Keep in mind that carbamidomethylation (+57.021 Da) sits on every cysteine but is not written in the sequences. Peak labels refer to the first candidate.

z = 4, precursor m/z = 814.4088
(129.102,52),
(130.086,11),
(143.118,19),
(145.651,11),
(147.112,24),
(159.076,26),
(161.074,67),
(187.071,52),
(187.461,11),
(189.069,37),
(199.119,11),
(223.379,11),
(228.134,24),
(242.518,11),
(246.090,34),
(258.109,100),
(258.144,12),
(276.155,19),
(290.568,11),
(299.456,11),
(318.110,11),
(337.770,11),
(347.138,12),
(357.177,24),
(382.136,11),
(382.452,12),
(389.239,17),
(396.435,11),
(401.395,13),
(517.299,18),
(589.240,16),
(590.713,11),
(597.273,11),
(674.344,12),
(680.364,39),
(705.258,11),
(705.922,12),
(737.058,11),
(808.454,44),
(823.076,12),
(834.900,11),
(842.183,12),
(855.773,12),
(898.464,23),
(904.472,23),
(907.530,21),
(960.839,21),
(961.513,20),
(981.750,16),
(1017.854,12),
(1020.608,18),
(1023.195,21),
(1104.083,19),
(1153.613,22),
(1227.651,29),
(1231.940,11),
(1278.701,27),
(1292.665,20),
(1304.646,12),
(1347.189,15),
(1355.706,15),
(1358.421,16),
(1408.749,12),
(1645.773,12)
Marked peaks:
mz,ion
258.109,GEA internal
161.074,a2
129.102,y1-H2O
808.454,y6
680.364,y5
189.069,b2
246.090,b3
1278.701,y10
147.112,y1
357.177,VQE internal
1153.613,y19^2+
907.530,y7
960.839,y24^3+
1104.083,y18^2+
276.155,y2
1020.608,y8
517.299,y4
389.239,y3
1347.189,y22-NH3^2+
1355.706,y22^2+
258.144,y2-H2O
318.110,MGE internal
130.086,y1-NH3
Best hit: GMGEAVQEFVDKEEKDAIEELVKYQLEK (99%)
Modifications: none
Elemental formula: C143H228N34O50S
Mass error: -0.1 ppm
Matched intensity: 52%
Bonds covered: 15 of 27
Protein match: Double-strand break repair protein MRE11 (MRE11, P49959)
Organism: Homo sapiens

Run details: Sample from Homo sapiens. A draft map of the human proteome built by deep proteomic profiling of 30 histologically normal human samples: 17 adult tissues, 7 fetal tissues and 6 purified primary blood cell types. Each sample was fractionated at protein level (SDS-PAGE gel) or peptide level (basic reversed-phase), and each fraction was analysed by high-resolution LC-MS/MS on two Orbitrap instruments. Conditions of this sample: clinical group: histologically normal; time: fetal; material: ovary; extract: basic reversed-phase peptide fractionation; method: basic reversed-phase fractionation, LTQ Orbitrap Elite; fraction: 10. The peptides result from digestion with trypsin. Acquired with HCD fragmentation.